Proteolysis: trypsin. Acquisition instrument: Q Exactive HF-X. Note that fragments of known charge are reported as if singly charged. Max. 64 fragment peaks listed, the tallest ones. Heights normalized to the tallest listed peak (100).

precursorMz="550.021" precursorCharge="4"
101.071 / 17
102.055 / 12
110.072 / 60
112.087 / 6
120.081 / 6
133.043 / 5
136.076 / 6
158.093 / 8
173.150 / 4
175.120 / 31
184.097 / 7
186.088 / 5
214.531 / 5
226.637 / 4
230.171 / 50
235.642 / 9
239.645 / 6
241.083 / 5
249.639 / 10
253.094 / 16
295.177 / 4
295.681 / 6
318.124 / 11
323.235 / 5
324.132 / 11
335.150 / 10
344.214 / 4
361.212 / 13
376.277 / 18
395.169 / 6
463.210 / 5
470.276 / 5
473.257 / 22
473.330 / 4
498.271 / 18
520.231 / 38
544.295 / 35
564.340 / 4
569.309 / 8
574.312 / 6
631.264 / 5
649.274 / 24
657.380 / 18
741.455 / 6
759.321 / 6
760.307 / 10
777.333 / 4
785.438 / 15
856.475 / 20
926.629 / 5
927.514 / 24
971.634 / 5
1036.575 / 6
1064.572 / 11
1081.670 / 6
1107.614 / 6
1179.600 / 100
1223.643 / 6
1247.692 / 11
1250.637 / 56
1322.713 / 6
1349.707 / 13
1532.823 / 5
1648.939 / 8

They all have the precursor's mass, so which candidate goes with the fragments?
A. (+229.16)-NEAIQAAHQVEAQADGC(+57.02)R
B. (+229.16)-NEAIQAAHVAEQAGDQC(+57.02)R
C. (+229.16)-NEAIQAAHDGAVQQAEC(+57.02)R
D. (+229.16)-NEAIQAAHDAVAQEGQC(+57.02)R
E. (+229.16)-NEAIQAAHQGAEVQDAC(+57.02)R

D

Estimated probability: 99%
What each peak is:
mz,ion
101.07,imm. Q
102.06,imm. E
110.07,imm. H
112.09,imm. R-NH3
133.04,imm. C(cam)
158.09,y1-NH3
175.12,y1
186.09,int. GQ
230.17,tag ion
253.09,int. HD
318.12,y2-NH3
324.13,int. AHD
335.15,y2
344.21,b1
395.17,int. AAHD
463.21,y3
473.26,b2
520.23,y4
544.30,b3
631.26,y5-H2O
649.27,y5
657.38,b4
759.32,y6-H2O
760.31,y6-NH3
777.33,y6
785.44,b5
856.48,b6
927.51,b7
1036.58,a8
1064.57,b8
1179.60,b9
1250.64,b10
1349.71,b11